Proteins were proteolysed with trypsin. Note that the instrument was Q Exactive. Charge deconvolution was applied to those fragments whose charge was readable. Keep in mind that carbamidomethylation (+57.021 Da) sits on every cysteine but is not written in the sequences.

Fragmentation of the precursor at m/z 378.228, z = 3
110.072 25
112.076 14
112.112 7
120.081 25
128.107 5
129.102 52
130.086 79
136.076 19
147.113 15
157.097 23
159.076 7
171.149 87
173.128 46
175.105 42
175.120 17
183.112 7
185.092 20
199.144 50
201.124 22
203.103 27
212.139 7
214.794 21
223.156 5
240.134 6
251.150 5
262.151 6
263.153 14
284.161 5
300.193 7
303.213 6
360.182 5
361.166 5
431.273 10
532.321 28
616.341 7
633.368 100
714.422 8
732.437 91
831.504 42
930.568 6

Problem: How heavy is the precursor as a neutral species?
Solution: (m/z − 1.00728) × 3 = 1131.662 Da.

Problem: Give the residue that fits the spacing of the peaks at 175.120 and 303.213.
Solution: The residue mass of lysine (K) is 128.095, which matches the gap of 128.093.

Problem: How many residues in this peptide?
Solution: It has 10 residues.

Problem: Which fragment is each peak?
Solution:
- 175.120: y1 +R
- 303.213: y2 +K
- 431.273: y3 +Q
- 532.321: y4 +T
- 633.368: y5 +T
- 732.437: y6 +V
- 831.504: y7 +V
- 930.568: y8 +V
- 203.103: b2 +TT
- 616.341: y5-NH3
- 714.422: y6-H2O
- 185.092: b2-H2O
- 284.161: b3-H2O
- 175.105: a2
- 171.149: internal-VV-CO
- 173.128: internal-TV-CO
- 183.112: internal-TV-H2O
- 199.144: internal-VV
- 201.124: internal-TV
- 300.193: internal-TVV

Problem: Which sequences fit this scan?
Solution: TTVVVTTQKR
Confidence: 99%
Other contenders: none in contention

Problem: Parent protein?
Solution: RNA helicase Mov10l1 (Mov10l1, Q99MV5), residues 416 to 425.

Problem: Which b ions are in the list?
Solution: b2.

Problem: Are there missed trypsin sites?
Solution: missed=1; after K9.